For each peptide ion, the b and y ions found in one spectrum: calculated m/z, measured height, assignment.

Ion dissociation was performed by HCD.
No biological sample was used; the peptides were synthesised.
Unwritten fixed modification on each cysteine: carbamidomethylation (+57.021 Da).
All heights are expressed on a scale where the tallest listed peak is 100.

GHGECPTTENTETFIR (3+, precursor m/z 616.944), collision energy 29
(175.119,31%) <y1>
(195.088,47%) <b2>
(288.203,16%) <y2>
(319.621,6%) <b6 2+>
(370.145,32%) <b7 2+>
(381.152,7%) <b4>
(420.669,5%) <b8 2+>
(435.271,24%) <y3>
(440.730,5%) <y7 2+>
(536.319,82%) <y4>
(541.182,83%) <b5>
(592.735,5%) <b11 2+>
(654.825,5%) <y11 2+>
(665.362,84%) <y5>
(739.283,29%) <b7>
(766.409,67%) <y6>
(840.331,18%) <b8>
(880.452,100%) <y7>
(896.402,4%) <y15 2+>
(969.373,27%) <b9>
(1009.495,44%) <y8>
(1083.416,6%) <b10>
(1110.543,44%) <y9>

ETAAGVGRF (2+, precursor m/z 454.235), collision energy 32
(166.086,7%) <y1>
(231.098,7%) <b2>
(302.135,4%) <b3>
(303.672,1%) <y6 2+>
(322.187,1%) <y2>
(379.209,32%) <y3>
(478.277,14%) <y4>
(535.299,100%) <y5>
(606.336,55%) <y6>
(677.373,51%) <y7>
(778.421,4%) <y8>

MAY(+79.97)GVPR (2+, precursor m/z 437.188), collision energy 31
(175.119,10%) <y1>
(203.085,18%) <b2>
(272.172,52%) <y2>
(371.240,4%) <y3>
(371.668,28%) <y6 2+>
(428.262,44%) <y4>
(446.115,5%) <b3>
(503.136,6%) <b4>
(602.204,1%) <b5>
(671.291,89%) <y5>
(742.328,100%) <y6>

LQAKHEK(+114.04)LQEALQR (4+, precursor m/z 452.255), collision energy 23
(175.119,6%) <y1>
(208.634,10%) <y3 2+>
(242.150,9%) <b2>
(244.153,5%) <y4 2+>
(303.178,49%) <y2>
(308.674,2%) <y5 2+>
(313.187,2%) <b3>
(354.195,1%) <b6 2+>
(354.873,2%) <b8 3+>
(397.560,16%) <b9 3+>
(416.262,100%) <y3>
(440.574,29%) <b10 3+>
(464.253,35%) <b11 3+>
(475.264,5%) <b7 2+>
(487.299,43%) <y4>
(501.947,3%) <b12 3+>
(522.290,18%) <y12 3+>
(531.806,6%) <b8 2+>
(564.976,17%) <y13 3+>
(595.836,18%) <b9 2+>
(616.341,23%) <y5>
(660.357,34%) <b10 2+>
(695.875,36%) <b11 2+>
(744.400,2%) <y6>
(752.418,1%) <b12 2+>

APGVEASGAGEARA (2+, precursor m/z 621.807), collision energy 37
(169.097,29%) <b2>
(226.119,41%) <b3>
(246.156,6%) <y2>
(317.193,33%) <y3>
(325.187,16%) <b4>
(446.236,4%) <y4>
(454.230,13%) <b5>
(503.257,15%) <y5>
(574.294,11%) <y6>
(577.283,7%) <b13 2+>
(586.289,27%) <y13 2+>
(631.316,35%) <y7>
(718.348,71%) <y8>
(789.385,97%) <y9>
(918.428,100%) <y10>
(1017.496,18%) <y11>
(1074.517,69%) <y12>
(1171.570,4%) <y13>

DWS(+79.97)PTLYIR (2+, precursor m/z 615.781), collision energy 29
(175.119,20%) <y1>
(288.203,10%) <y2>
(302.114,54%) <b2>
(381.729,9%) <y6 2+>
(451.266,27%) <y3>
(469.112,17%) <b3>
(564.350,16%) <y4>
(665.398,12%) <y5>
(762.451,100%) <y6>
(929.449,28%) <y7>

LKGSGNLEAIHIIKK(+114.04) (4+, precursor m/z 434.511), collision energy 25
(242.186,5%) <b2>
(279.156,5%) <b6 2+>
(312.871,1%) <y7 3+>
(335.698,2%) <b7 2+>
(376.742,44%) <y5 2+>
(389.251,7%) <y2>
(393.580,8%) <y9 3+>
(400.219,1%) <b8 2+>
(433.285,14%) <y6 2+>
(443.261,6%) <b5>
(468.803,100%) <y7 2+>
(502.335,16%) <y3>
(533.324,84%) <y8 2+>
(541.318,10%) <y14 3+>
(557.304,45%) <b6>
(589.866,27%) <y9 2+>
(615.419,20%) <y4>
(646.888,2%) <y10 2+>
(670.388,10%) <b7>
(675.399,2%) <y11 2+>
(752.478,14%) <y5>
(865.562,1%) <y6>
(936.599,1%) <y7>

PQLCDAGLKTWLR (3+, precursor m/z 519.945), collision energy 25
(175.119,7%) <y1>
(226.119,33%) <b2>
(288.169,2%) <y4 2+>
(288.203,2%) <y2>
(339.203,8%) <b3>
(352.216,8%) <y5 2+>
(408.758,3%) <y6 2+>
(437.269,6%) <y7 2+>
(472.787,98%) <y8 2+>
(474.282,5%) <y3>
(530.301,4%) <y9 2+>
(542.776,2%) <b10 2+>
(575.330,24%) <y4>
(610.316,23%) <y10 2+>
(614.260,36%) <b5>
(666.858,100%) <y11 2+>
(703.425,11%) <y5>
(730.888,38%) <y12 2+>
(742.319,6%) <b7>
(855.403,7%) <b8>
(873.531,2%) <y7>
(983.498,1%) <b9>
(1059.595,2%) <y9>

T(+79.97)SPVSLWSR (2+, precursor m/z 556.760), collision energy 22
(175.119,1%) <y1>
(262.151,5%) <y2>
(269.053,2%) <b2>
(422.737,100%) <y7 2+>
(448.230,12%) <y3>
(466.253,9%) <y8 2+>
(561.314,6%) <y4>
(648.346,14%) <y5>
(747.415,11%) <y6>
(844.468,38%) <y7>
(931.500,18%) <y8>

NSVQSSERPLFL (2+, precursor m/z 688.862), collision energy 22
(132.102,2%) <y1>
(202.082,28%) <b2>
(279.170,29%) <y2>
(301.151,61%) <b3>
(429.209,22%) <b4>
(444.712,2%) <b8 2+>
(489.307,35%) <y4>
(493.239,2%) <b9 2+>
(516.241,10%) <b5>
(538.790,13%) <y9 2+>
(549.781,19%) <b10 2+>
(588.325,30%) <y10 2+>
(603.273,3%) <b6>
(623.315,62%) <b11 2+>
(631.841,6%) <y11 2+>
(645.408,16%) <y5>
(732.316,3%) <b7>
(774.451,17%) <y6>
(861.483,30%) <y7>
(888.417,38%) <b8>
(948.515,83%) <y8>
(1076.573,100%) <y9>
(1098.554,25%) <b10>
(1175.642,16%) <y10>
(1245.622,2%) <b11>

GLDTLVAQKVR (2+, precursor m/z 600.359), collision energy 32
(171.113,20%) <b2>
(175.119,12%) <y1>
(274.187,7%) <y2>
(286.140,17%) <b3>
(350.727,6%) <y6 2+>
(387.187,27%) <b4>
(402.282,9%) <y3>
(407.269,8%) <y7 2+>
(457.793,17%) <y8 2+>
(500.271,11%) <b5>
(515.306,24%) <y9 2+>
(530.341,18%) <y4>
(571.848,3%) <y10 2+>
(599.340,4%) <b6>
(601.378,82%) <y5>
(670.377,2%) <b7>
(700.446,100%) <y6>
(813.531,36%) <y7>
(914.578,19%) <y8>
(1025.599,2%) <b10>
(1029.605,28%) <y9>

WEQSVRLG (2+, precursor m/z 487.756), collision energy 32
(189.123,3%) <y2>
(316.129,14%) <b2>
(345.224,11%) <y3>
(444.188,2%) <b3>
(444.293,9%) <y4>
(531.325,45%) <y5>
(659.383,100%) <y6>
(788.426,84%) <y7>

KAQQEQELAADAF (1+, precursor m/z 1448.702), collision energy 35
(200.139,9%) <b2>
(237.123,3%) <y2>
(328.198,36%) <b3>
(352.150,2%) <y3>
(456.257,30%) <b4>
(494.225,2%) <y5>
(585.299,67%) <b5>
(607.309,3%) <y6>
(713.358,56%) <b6>
(842.400,100%) <b7>
(864.410,2%) <y8>
(955.484,93%) <b8>
(1026.521,83%) <b9>
(1097.559,47%) <b10>
(1212.585,59%) <b11>
(1283.623,17%) <b12>